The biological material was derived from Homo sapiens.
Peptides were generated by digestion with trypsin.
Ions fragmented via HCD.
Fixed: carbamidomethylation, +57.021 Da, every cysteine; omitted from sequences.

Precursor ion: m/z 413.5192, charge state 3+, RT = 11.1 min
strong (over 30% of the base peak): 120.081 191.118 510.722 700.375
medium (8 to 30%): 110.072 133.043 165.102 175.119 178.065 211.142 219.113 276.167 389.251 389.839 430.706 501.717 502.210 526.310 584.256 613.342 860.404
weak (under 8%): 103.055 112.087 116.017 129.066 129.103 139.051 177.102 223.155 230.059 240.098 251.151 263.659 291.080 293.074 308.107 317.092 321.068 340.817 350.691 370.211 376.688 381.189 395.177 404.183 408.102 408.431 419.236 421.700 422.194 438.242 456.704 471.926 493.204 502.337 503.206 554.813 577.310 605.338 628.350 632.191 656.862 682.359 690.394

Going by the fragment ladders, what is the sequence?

Neutral precursor mass: 1237.536 Da, from m/z 413.5192 at charge 3+.

Start at 19.018 (water plus a proton) and follow the y series from the C-terminus:
y1 175.119: +156.101 = R
y2 276.167: +101.048 = T
y3 389.251: +113.084 = L/I
y4 526.310: +137.059 = H
y5 613.342: +87.032 = S
y6 700.375: +87.033 = S
y7 860.404: +160.029 = C(+57.02)
The whole peptide (MH+) lies 378.14 above the last y ion, matching a gap (residues unknown)

So far the sequence reads [gap 378.14]CSSHLTR, with masses in place of the unread parts. Any L could be I.

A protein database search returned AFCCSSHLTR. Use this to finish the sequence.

Gap 378.14 -> AFC(cam) (378.136)
Its calculated mass is 1237.533 Da, and the precursor gives 1237.536.

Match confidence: 99%
Fragment ions:
y1: 175.119
y2: 276.167
y3: 389.251
y4: 526.310
y4++: 263.659
y5: 613.342
y6: 700.375
y6++: 350.691
y7: 860.404
y7++: 430.706
y8++: 510.722
y8+++: 340.817
y9++: 584.256
y9+++: 389.839
b2: 219.113
y6-H2O: 682.359
y7-H2O++: 421.700
y7-NH3++: 422.194
y8-H2O++: 501.717
y8-NH3++: 502.210
a2: 191.118
int. HL-CO: 223.155
int. HL: 251.151
int. CC-CO: 293.074
int. FC: 308.107
int. CC: 321.068
int. CCS: 408.102
Imm-H: 110.072
Imm-R-NH3: 112.087
Imm-F: 120.081
Imm-C(cam): 133.043